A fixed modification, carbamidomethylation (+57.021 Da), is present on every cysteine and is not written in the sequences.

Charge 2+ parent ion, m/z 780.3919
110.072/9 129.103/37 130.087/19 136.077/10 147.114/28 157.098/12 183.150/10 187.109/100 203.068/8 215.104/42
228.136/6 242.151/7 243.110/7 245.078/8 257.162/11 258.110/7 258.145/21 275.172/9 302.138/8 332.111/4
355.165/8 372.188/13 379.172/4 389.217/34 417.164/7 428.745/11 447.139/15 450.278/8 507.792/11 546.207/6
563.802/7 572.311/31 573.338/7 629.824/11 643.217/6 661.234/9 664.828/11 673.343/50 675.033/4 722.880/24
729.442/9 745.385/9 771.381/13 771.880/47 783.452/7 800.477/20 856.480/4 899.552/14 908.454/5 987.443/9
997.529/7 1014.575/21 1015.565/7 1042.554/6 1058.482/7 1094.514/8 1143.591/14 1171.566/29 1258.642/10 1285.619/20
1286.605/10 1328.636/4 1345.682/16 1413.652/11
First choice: DVSDEDVARAINQK
Match confidence: very high, 99%
Chemical formula: C63H106N20O26 | Calculated monoisotopic mass: 1558.7587 Da | Intensity explained: 84% | Organism: Homo sapiens | Precursor neutral mass: 1558.769 Da | Order taken from the database: none
Fragment assignments: 129.103 [y1-H2O+]; 130.087 [y1-NH3+]; 147.114 [y1+]; 187.109 [a2+]; 203.068 [internal-SD]; 215.104 [b2+]; 228.136 [internal-IN]; 243.110 [internal-NQ]; 245.078 [internal-DE]; 257.162 [y2-H2O+]; 258.145 [y2-NH3+]; 275.172 [y2+]; 302.138 [b3+]; 332.111 [internal-SDE]; 372.188 [y3-NH3+]; 389.217 [y3+]; 417.164 [b4+]; 447.139 [internal-SDED]; 450.278 [y8++]; 507.792 [y9++]; 546.207 [b5+]; 563.802 [y10-NH3++]; 572.311 [y10++]; 573.338 [y5+]; 629.824 [y11++]; 643.217 [b6-H2O+]; 661.234 [b6+]; 664.828 [y12-NH3++]; 673.343 [y12++]; 722.880 [y13++]; 729.442 [y6+]; 771.381 [precursor-H2O++]; 771.880 [precursor-NH3++]; 783.452 [y7-NH3+]; 800.477 [y7+]; 899.552 [y8+]; 987.443 [b9+]; 1014.575 [y9+]; 1058.482 [b10+]; 1171.566 [b11+]; 1258.642 [y11+]; 1285.619 [b12+]; 1328.636 [y12-NH3+]; 1345.682 [y12+]; 1413.652 [b13+]

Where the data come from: The sample was sourced from Homo sapiens. Recorded for this sample: method: Q Exactive, LC-MS/MS. Proteolysis: trypsin. Fragmentation | HCD.